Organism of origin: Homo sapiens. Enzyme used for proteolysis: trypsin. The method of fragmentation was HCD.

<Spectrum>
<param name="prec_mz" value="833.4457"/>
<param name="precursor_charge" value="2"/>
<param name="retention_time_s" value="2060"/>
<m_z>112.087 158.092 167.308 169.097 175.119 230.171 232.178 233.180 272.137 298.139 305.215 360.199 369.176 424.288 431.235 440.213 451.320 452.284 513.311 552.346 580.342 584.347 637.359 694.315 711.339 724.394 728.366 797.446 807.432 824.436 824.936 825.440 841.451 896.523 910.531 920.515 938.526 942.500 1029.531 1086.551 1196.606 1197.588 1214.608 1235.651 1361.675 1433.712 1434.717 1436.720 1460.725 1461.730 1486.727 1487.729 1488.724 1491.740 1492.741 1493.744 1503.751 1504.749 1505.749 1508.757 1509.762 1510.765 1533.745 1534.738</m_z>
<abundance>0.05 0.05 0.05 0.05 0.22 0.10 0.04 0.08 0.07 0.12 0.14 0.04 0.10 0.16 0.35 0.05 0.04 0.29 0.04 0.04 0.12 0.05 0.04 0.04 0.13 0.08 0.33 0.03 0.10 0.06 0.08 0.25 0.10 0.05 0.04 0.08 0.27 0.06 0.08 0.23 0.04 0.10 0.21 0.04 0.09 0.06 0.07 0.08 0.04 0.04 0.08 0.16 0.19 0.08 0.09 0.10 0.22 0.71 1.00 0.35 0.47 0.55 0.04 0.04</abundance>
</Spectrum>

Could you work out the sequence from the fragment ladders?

From precursor m/z 833.4457 and charge 2+, the neutral mass comes to 1664.877 Da.

The y series is read from the C-terminus and starts from water plus a proton (19.018):
y1 175.119: +156.101 = R
y3 360.199: +185.080 = maybe A + N, or G + Q; order not shown
y4 431.235: +71.036 = A
y(n) 728.366: +297.131 = a gap of unknown composition
y(n) 841.451: +113.085 = L/I
y(n) 942.500: +101.049 = T
y(n) 1029.531: +87.031 = S
y(n) 1086.551: +57.020 = G
y(n) 1214.608: +128.057 = Q
The whole peptide (MH+) lies 451.28 above the last y ion, matching F with the terminal +304.21

b ions read from the N-terminal end; the starting point is a proton (1.007):
b1 452.284: +451.277 = F with the terminal +304.21
b2 580.342: +128.058 = Q
b3 637.359: +57.017 = G
b4 724.394: +87.035 = S
b5 825.440: +101.046 = T
b6 938.526: +113.086 = L/I
b(n) 1235.651: +297.125 = a gap of unknown composition

These steps get as far as (tmtpro)-FQGSTL[297.125]A[185.080]R, leaving the gaps open. L stands for leucine or isoleucine, which have the same mass.

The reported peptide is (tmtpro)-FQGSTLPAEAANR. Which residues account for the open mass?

PAE accounts for the 297.125 gap (calc. 297.132).
AN accounts for the 185.080 gap (calc. 185.080).
Its calculated mass is 1664.881 Da, and the precursor gives 1664.877.

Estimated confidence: confident, 99%
Peak assignments: y1 = 175.119 | y3 = 360.199 | y4 = 431.235 | y7 = 728.366 | y8 = 841.451 | y9 = 942.500 | y10 = 1029.531 | y11 = 1086.551 | y12 = 1214.608 | b1 = 452.284 | b2 = 580.342 | b3 = 637.359 | b4 = 724.394 | b5 = 825.440 | b6 = 938.526 | b9 = 1235.651 | y1-17 = 158.092 | y2-17 = 272.137 | y7-17 = 711.339 | y12-18 = 1196.606 | y12-17 = 1197.588 | b5-18 = 807.432 | b6-18 = 920.515 | a1 = 424.288 | a2 = 552.346 | a5 = 797.446 | a6 = 910.531 | precursor-18^2+ = 824.436 | precursor-17^2+ = 824.936 | int(PAE) = 298.139 | int(PAEA) = 369.176 | int(PAEAA) = 440.213 | imm R-17 = 112.087 | intact tag = 305.215